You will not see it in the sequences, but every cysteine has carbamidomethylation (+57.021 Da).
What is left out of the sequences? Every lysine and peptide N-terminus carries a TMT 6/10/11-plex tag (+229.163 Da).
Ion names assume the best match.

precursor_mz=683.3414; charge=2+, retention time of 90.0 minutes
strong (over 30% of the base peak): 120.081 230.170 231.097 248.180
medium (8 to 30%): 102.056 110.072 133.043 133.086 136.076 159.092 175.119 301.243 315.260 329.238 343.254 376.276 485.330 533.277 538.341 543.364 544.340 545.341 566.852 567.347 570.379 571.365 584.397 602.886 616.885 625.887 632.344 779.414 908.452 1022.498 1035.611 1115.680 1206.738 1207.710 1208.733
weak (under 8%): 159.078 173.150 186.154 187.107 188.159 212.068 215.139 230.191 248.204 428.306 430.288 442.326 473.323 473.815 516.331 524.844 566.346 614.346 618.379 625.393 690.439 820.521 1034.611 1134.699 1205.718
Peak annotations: 230.170: intact tag; 120.081: imm F; 231.097: y2; 632.344: b4; 102.056: imm E; 908.452: b6; 1022.498: b7; 533.277: b3; 779.414: b5
Interpretation: DSTVFENLPD
Certainty: 0.80

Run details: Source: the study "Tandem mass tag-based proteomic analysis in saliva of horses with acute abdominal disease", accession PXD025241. This one is from Equus caballus. Sample details: material: saliva; mixed conditions: acute abdominal disease and healthy horses with pooled internal standard. Cleaved with trypsin. The mass spectrometer used for acquisition was Q Exactive Plus.